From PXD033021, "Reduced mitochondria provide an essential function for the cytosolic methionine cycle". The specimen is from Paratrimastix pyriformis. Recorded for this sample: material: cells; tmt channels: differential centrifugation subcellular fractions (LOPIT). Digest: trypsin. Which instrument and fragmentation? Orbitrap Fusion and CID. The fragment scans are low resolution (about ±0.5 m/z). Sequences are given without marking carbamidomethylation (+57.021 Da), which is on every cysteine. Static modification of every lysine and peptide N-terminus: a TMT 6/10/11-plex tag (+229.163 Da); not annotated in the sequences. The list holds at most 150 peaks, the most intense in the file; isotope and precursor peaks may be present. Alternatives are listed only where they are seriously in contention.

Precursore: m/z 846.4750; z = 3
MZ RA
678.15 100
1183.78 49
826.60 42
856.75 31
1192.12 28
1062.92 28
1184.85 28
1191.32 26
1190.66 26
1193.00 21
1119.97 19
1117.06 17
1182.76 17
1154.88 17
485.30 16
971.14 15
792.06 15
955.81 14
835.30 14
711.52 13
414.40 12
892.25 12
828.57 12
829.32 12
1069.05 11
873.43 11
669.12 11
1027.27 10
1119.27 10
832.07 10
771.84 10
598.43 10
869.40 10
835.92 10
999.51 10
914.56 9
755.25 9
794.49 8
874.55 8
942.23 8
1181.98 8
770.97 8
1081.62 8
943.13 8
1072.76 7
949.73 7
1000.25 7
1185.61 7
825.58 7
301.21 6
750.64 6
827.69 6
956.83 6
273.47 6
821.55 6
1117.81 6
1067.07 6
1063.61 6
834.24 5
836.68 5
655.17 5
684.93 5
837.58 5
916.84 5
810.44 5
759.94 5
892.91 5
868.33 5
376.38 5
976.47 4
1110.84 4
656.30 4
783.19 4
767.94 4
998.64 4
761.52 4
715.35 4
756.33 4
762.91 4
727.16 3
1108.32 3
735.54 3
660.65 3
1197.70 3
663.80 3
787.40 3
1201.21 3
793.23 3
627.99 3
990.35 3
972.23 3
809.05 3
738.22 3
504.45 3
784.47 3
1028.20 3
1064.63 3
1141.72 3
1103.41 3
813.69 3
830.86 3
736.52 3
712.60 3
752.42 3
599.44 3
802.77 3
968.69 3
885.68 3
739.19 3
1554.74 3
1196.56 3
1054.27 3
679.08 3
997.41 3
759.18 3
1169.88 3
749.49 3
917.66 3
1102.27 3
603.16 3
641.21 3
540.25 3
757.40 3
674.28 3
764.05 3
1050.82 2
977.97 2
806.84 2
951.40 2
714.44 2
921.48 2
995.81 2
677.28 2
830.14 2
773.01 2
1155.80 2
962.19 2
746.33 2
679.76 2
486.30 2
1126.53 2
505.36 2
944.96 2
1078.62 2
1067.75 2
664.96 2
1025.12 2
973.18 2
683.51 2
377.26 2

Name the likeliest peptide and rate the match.
AIALLDELDKELNTYAMR
Posterior probability: 0.99

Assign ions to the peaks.
301.21,b_1
414.40,b_2
485.30,b_3
486.30,b_3 isotope
540.25,y_4
598.43,b_4
599.44,b_4 isotope
669.12,y_9-H2O++
678.15,y_9++
711.52,b_5
712.60,b_5 isotope
755.25,y_6
756.33,y_6 isotope
792.06,y_11++
826.60,b_6
827.69,b_6 isotope
835.92,b_11++
856.75,y_12++
892.25,b_12++
955.81,b_7
956.83,b_7 isotope
999.51,b_14++
1027.27,y_15++
1062.92,y_16++
1117.06,b_16++
1119.27,y_17++
1183.78,b_9
1184.85,b_9 isotope